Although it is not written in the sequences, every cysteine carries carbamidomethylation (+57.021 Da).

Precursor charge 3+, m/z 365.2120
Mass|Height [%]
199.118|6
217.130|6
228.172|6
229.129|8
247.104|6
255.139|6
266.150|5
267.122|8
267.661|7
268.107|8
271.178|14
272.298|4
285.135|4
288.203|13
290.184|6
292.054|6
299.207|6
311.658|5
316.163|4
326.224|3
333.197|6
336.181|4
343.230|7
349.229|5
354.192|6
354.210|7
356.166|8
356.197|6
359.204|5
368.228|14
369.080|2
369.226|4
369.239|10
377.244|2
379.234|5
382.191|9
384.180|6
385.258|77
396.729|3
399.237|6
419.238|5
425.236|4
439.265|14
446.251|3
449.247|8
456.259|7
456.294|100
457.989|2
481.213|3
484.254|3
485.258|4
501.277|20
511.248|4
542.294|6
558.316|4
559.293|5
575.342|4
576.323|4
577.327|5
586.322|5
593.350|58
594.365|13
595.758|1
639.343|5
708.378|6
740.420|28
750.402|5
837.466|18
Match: KGAPFHAPLR
Assignment confidence: 99%
Elemental formula: C51H80N16O11
Monoisotopic mass: 1092.6192 Da
Cleavages seen: 6 of 9
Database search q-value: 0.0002
Precursor neutral mass: 1092.614 Da
Order not shown by the fragments: K1-A3, L9-R10
Marked peaks:
- 288.203: y(2)
- 385.258: y(3)
- 456.294: y(4)
- 593.350: y(5)
- 740.420: y(6)
- 837.466: y(7)
- 419.238: y(7)++
- 354.210: b(4)
- 501.277: b(5)
- 271.178: y(2)-NH3
- 368.228: y(3)-NH3
- 439.265: y(4)-NH3
- 576.323: y(5)-NH3
- 446.251: y(8)-NH3++
- 484.254: b(5)-NH3
- 359.204: prec-H2O+++
- 285.135: internal-FH
- 316.163: internal-APF

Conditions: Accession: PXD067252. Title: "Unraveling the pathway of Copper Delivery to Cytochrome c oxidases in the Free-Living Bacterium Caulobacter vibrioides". The analysed material came from Caulobacter vibrioides NA1000. Washed cell pellets lysed by pressure disruption with 0.01% SDS; FASP with DTT/iodoacetamide and overnight trypsin digestion; nanoElute C18 25 cm nano-LC coupled to timsTOF Pro, DDA-PASEF, Mascot search. Recorded for this sample: strain: NA1000; material: whole cells. Protease for the digest: trypsin. What were the spectra measured on? timsTOF Pro.